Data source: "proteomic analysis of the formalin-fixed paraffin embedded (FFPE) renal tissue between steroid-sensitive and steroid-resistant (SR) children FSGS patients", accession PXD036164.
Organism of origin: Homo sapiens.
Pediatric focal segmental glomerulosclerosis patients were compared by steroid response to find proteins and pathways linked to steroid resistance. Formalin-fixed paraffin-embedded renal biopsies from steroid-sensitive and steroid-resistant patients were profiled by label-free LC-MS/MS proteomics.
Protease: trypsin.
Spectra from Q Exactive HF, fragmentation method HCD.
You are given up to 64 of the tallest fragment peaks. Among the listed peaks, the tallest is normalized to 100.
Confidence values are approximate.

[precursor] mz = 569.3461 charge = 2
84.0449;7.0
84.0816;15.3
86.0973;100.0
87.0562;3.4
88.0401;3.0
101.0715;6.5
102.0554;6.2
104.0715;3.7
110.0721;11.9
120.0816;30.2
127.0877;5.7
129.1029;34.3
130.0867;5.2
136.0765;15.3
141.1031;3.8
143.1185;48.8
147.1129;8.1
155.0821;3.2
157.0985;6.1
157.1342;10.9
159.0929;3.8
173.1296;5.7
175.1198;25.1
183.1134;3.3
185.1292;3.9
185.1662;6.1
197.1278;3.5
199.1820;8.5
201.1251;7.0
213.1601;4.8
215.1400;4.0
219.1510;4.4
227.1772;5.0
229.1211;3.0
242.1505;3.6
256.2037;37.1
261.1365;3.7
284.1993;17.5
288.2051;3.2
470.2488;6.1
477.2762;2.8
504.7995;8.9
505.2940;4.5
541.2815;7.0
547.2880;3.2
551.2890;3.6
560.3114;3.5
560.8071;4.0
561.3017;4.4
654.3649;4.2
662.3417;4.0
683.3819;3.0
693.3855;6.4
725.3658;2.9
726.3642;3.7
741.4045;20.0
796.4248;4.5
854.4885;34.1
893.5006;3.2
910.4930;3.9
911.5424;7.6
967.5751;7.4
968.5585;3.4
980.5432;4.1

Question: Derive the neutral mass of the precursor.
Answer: Using (m/z − 1.00728) × 2, the mass is 1136.678 Da.

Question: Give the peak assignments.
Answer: y1 = 175.1198 | y4 = 470.2488 | y5 = 541.2815 | y6 = 654.3649 | y7 = 741.4045 | y8 = 854.4885 | y9 = 967.5751 | b2 = 284.1993 | a1 = 143.1185 | a2 = 256.2037 | internal LA-CO = 157.1342 | internal IS-CO = 173.1296 | internal IS-H2O = 183.1134 | internal LA = 185.1292 | internal LI-CO = 199.1820 | internal IS = 201.1251 | internal LI = 227.1772 | imm L/I = 86.0973 | imm H = 110.0721

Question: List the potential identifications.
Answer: [Carbamidomethyl]-ILISLATGHR (prob. 85%)

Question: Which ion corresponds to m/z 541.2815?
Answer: m/z 541.2815 is labelled y5, which refers to the last 5 residues (ATGHR), charge 1+.

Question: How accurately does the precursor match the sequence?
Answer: theoretical_mz=569.3406; error=+9.7 ppm.

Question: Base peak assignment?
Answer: The peak at m/z 86.0973 is imm L/I: the immonium ion of leucine or isoleucine.

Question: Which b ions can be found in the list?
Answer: b2.